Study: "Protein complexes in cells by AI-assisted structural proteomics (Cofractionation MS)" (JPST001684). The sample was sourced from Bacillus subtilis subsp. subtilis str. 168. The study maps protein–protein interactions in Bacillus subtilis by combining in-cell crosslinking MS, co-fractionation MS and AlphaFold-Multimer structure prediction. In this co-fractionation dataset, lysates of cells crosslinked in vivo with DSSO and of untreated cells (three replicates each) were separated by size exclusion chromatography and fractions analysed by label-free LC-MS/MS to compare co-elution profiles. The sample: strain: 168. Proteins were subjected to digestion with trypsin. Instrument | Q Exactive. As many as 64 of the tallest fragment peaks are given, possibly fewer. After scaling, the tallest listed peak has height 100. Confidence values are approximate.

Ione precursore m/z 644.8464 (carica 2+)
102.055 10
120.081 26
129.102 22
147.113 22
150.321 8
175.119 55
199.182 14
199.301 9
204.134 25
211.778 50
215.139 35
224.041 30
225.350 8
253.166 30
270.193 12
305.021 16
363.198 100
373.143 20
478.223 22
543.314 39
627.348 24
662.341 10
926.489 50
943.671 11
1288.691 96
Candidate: LRIEDALN(deam)STR
Estimated confidence: 99%
PTMs: deamidation on N8
Calculated monoisotopic mass: 1287.6783 Da
Backbone bonds with an ion: 5 of 10
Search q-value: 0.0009
Protein's organism: Bacillus subtilis
Stretches of unproven order: L1-R2, I3-D5, A6-L7, S9-T10
Marked peaks: imm. E 102.055 | y1 175.119 | b2-NH3 253.166 | b2 270.193 | y3 363.198 | y4 478.223 | b5 627.348 | y6 662.341 | b8 926.489 | prec 1288.691